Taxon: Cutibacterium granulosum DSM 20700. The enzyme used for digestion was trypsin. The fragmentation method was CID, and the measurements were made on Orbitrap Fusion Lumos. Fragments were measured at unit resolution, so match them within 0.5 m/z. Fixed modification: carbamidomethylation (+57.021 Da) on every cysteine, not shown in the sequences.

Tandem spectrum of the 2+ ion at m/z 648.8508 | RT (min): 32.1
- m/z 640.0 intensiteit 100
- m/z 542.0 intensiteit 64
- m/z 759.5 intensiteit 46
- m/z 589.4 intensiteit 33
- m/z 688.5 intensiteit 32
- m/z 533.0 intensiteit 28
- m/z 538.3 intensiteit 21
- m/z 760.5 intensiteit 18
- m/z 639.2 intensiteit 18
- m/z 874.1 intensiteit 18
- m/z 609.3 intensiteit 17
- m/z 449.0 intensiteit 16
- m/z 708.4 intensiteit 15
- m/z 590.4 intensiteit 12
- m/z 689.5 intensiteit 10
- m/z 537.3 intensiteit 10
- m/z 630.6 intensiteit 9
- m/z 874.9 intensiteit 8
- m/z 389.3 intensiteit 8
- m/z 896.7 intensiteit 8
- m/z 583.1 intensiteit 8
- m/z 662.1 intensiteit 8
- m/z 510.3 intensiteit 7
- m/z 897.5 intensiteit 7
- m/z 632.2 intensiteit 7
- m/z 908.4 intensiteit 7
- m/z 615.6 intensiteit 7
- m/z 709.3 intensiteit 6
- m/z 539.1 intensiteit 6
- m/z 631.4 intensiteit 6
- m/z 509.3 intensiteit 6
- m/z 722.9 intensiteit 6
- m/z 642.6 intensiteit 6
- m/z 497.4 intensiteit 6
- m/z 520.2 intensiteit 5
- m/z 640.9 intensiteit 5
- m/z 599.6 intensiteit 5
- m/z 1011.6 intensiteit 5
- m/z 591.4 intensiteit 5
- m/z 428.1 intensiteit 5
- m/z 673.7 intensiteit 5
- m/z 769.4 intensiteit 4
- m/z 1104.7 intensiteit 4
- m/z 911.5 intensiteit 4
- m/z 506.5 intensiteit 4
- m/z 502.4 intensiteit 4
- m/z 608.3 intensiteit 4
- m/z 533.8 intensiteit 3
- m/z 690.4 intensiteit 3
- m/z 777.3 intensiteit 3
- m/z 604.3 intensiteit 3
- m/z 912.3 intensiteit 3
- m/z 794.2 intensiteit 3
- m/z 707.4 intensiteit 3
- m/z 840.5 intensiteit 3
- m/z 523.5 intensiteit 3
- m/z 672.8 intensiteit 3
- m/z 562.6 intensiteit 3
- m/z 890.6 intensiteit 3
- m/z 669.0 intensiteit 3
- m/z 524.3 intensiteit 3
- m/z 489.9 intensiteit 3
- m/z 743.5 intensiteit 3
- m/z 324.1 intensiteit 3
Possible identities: {"VDAN[+0.9840]HAVSLTIR": "90%"}
Modifications: deamidation on N4
Monoisotopic mass: 1295.6834 Da
Precursor error: +2.8 ppm
Bonds covered: 8 of 11
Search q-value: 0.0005
Measured neutral mass: 1295.687 Da
Ion assignments: 389.3 y3, 449.0 y8(2+), 502.4 y4, 510.3 a5, 520.2 b5-H2O, 533.0 y10-H2O(2+), 538.3 b5, 539.1 b5 M+1, 542.0 y10(2+), 589.4 y5, 590.4 y5 M+1, 609.3 b6, 640.0 p-H2O(2+), 688.5 y6, 689.5 y6 M+1, 708.4 b7, 709.3 b7 M+1, 759.5 y7, 760.5 y7 M+1, 777.3 b8-H2O, 890.6 b9-H2O, 896.7 y8, 1011.6 y9, 1104.7 b11-H2O